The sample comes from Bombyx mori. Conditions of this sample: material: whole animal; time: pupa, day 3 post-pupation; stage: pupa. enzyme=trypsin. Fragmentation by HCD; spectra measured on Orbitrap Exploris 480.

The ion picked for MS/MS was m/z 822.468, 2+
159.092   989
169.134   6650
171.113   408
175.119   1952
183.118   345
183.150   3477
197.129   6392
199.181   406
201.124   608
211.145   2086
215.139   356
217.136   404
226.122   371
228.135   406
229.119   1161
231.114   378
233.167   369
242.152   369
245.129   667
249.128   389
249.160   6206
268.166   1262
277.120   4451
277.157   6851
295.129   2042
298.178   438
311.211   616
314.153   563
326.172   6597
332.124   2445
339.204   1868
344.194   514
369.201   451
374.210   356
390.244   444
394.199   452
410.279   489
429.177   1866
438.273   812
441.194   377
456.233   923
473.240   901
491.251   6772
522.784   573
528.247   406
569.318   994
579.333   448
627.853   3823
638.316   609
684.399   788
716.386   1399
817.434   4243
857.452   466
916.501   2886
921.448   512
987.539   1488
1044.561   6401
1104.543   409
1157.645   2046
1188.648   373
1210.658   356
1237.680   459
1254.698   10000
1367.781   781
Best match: YLLPLGAVTFLSGHR (confident)
Elemental formula: C78H122N20O19; Calculated monoisotopic mass: 1642.9195 Da; Protein: Dolichyl-diphosphooligosaccharide--protein glycosyltransferase subunit 2 (A0A8R2AKK8); Position in protein: 598-612; Organism: Bombyx mori
Annotated peaks: int(LG) (171.113), y(1) (175.119), int(LP-CO) (183.150), int(VT) (201.124), int(LP) (211.145), int(GAV) (228.135), int(LGA) (242.152), a(2) (249.160), int(PLG) (268.166), b(2) (277.157), int(PLGA) (339.204), y(3) (369.201), b(3) (390.244), int(PLGAV) (438.273), y(4) (456.233), y(10)++ (522.784), y(5) (569.318), y(11)++ (579.333), y(12)++ (627.853), y(13)++ (684.399), y(6) (716.386), y(7) (817.434), y(8) (916.501), y(9) (987.539), y(10) (1044.561), y(11) (1157.645), y(12)-NH3 (1237.680), y(12) (1254.698), y(13) (1367.781)